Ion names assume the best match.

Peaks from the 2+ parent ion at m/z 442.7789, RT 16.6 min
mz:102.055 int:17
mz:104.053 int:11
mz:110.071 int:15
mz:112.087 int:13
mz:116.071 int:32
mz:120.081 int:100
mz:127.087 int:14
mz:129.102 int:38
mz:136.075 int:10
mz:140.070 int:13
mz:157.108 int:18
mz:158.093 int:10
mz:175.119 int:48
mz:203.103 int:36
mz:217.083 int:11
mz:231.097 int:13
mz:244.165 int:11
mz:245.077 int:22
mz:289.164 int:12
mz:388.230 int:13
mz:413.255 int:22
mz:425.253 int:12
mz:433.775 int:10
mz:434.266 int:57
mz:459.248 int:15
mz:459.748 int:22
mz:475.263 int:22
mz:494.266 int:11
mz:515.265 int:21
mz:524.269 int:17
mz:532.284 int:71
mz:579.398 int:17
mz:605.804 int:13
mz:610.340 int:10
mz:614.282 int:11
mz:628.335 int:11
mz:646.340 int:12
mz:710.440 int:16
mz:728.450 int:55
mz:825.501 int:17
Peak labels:
104.053 imm(M)
112.087 imm(R-NH3)
157.108 y1-H2O
158.093 y1-NH3
175.119 y1
433.775 parent-H2O 2+
434.266 parent-NH3 2+
579.398 b5
710.440 b6
728.450 y6
Matches:
1. RPIVLMR, probability 98%
Modifications: none; Elemental formula: C39H73N13O8S; Monoisotopic mass: 883.5426 Da; Error: +0.8 ppm; Cleavages seen: 3 of 6; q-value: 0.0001; Protein's organism: Akkermansia muciniphila; Neutral mass: 883.543 Da

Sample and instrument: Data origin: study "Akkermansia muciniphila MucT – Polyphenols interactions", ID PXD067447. The sample was obtained from Akkermansia muciniphila ATCC BAA-835. Sample conditions: strain: MucT (ATCC BAA-835); material: cells; medium: basal medium; treatment: vehicle control; time: 21 h. Proteins were digested with trypsin. The peptide ions were fragmented by HCD; the mass spectrometer was Orbitrap Exploris 480.